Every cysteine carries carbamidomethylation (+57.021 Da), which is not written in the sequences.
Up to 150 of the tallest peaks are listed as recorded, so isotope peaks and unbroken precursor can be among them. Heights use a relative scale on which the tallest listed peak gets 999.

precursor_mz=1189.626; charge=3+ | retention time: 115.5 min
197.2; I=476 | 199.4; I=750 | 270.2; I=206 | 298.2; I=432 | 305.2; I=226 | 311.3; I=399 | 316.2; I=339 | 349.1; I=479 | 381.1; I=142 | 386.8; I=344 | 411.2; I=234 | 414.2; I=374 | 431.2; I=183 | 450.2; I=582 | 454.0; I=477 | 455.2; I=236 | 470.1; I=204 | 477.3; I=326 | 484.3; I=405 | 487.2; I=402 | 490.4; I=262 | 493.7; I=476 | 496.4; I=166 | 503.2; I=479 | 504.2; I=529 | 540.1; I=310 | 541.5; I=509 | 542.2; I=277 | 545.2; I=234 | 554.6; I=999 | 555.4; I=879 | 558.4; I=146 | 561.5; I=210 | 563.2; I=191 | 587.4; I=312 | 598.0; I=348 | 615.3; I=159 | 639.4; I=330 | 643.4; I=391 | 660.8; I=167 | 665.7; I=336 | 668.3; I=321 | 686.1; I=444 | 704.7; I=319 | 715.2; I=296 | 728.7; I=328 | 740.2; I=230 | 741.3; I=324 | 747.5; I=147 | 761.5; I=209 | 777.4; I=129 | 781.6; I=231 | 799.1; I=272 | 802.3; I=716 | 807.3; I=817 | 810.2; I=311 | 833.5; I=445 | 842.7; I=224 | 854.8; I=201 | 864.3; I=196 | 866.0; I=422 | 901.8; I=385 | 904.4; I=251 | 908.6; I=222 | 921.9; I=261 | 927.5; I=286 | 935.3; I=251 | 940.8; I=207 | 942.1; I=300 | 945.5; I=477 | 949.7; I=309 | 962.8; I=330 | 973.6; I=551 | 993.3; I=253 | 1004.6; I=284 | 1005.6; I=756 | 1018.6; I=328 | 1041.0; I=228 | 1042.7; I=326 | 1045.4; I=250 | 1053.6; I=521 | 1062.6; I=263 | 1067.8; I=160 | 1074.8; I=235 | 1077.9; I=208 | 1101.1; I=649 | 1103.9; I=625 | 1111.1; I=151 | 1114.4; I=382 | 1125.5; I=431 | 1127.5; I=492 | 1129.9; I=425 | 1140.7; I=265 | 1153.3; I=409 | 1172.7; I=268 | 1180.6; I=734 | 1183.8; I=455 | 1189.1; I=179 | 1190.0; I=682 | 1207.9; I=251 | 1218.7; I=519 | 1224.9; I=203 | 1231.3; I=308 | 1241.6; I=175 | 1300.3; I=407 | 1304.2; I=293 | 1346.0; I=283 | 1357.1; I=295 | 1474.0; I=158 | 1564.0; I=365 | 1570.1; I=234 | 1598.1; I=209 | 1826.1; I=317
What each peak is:
490.4: y5
761.5: y8 +GLT
973.6: y10 +LV
1053.6: b10
927.5: b18^2
1127.5: b23^2
411.2: b4-NH3
1129.9: y23^2 or y11
1183.8: precursor-H2O^3
Match: VNTIEERPGGAANVAM(ox)NIASLGANARLVGLTGIDDA
Probability correct: 90%
Runners-up: none close
Modified residues: oxidation on M16 | Calculated monoisotopic mass: 3565.8159 Da | Matched intensity: 9% | Cleavages seen: 6 of 35 | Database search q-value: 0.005 | Termini: one end was not made by the enzyme | Residues whose order the peaks leave open: V1-G10, A11-I18, A19-A23, N24-R26, L27-V28, G29-T31, G32-A36

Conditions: The protein sample was treated with trypsin for digestion. Tandem mass spectra were obtained by HCD. Fragment tolerance: 0.5 m/z.